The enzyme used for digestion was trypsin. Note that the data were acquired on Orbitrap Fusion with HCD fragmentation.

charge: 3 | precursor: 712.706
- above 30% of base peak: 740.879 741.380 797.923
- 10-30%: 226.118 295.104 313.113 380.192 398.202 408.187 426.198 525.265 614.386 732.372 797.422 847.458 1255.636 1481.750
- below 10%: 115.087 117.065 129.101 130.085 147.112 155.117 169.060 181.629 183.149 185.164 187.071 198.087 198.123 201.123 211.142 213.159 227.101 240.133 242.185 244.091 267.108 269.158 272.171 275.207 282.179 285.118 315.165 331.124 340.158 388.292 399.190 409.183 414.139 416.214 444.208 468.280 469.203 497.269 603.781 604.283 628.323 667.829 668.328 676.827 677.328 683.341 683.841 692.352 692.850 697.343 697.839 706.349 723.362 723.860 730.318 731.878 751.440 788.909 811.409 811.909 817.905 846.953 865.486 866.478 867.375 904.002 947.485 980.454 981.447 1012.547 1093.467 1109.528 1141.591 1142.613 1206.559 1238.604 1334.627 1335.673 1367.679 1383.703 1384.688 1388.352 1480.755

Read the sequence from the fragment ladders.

The precursor at m/z 712.706, charge 3+, has a neutral mass of 2135.096 Da.

y-ion series, C-terminus onward, starting at 19.018 (water plus a proton):
y1 147.112: +128.094 = K
y2 275.207: +128.095 = K
y3 388.292: +113.085 = L/I
y5 614.386: +226.094 = tentatively E + P, order unknown
y6 751.440: +137.054 = H
y7 865.486: +114.046 = N
y8 1012.547: +147.061 = F
y9 1141.591: +129.044 = E
y10 1255.636: +114.045 = N
y11 1383.703: +128.067 = Q
y12 1480.755: +97.052 = P
MH+ exceeds the last y ion by 655.35, corresponding to an unresolved gap

b ions: N-terminus first, starting mass one proton (1.007):
b(n) 187.071: +186.064 = tentatively W, or A + D, or E + G, order unknown
b(n) 244.091: +57.020 = G
b(n) 331.124: +87.033 = S
b(n) 444.208: +113.084 = L/I

Between the cleavages of b 444.208 and y 1480.755, by the precursor mass: 212.15 = tentatively L/I + V, order unknown

These steps get as far as <gap 186.064>GSL<gap 212.15>PQNEFNH<gap 226.094>LKK, leaving the gaps open. Each L may be isoleucine.

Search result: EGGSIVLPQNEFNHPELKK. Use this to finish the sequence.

EG weighs 186.064, for the gap of 186.064.
VL weighs 212.152, for the gap of 212.15.
PE weighs 226.095, for the gap of 226.094.
Its calculated mass is 2135.101 Da, and the precursor gives 2135.096.

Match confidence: 99%
Peaks accounted for:
| m/z | ion |
|---|---|
| 129.101 | y1-H2O |
| 130.085 | y1-NH3 |
| 147.112 | y1 |
| 169.060 | b2-H2O |
| 183.149 | int(LP-CO) |
| 185.164 | int(IV-CO) |
| 187.071 | b2 |
| 198.123 | int(PQ-CO) |
| 201.123 | int(SI) |
| 211.142 | int(LP) |
| 213.159 | int(IV) |
| 226.118 | int(PQ) |
| 227.101 | int(PE) |
| 242.185 | int(LK) |
| 244.091 | b3 |
| 275.207 | y2 |
| 313.113 | b4-H2O |
| 315.165 | int(GGSI) |
| 331.124 | b4 |
| 340.158 | int(PQN) |
| 388.292 | y3 |
| 416.214 | a5 |
| 426.198 | b5-H2O |
| 444.208 | b5 |
| 468.280 | int(PELK) |
| 469.203 | int(PQNE) |
| 525.265 | b6-H2O |
| 614.386 | y5 |
| 628.323 | y10^2 |
| 683.341 | y11-H2O^2 |
| 683.841 | y11-NH3^2 |
| 692.352 | y11^2 |
| 692.850 | y11^2+i |
| 730.318 | int(PQNEFN) |
| 731.878 | y12-H2O^2 |
| 732.372 | y12-NH3^2 |
| 740.879 | y12^2 |
| 741.380 | y12^2+i |
| 751.440 | y6 |
| 788.909 | y13-NH3^2 |
| 797.422 | y13^2 |
| 797.923 | y13^2+i |
| 846.953 | y14^2 |
| 847.458 | y14^2+i |
| 865.486 | y7 |
| 1012.547 | y8 |
| 1141.591 | y9 |
| 1238.604 | y10-NH3 |
| 1255.636 | y10 |
| 1383.703 | y11 |
| 1480.755 | y12 |
| 1481.750 | y12+i |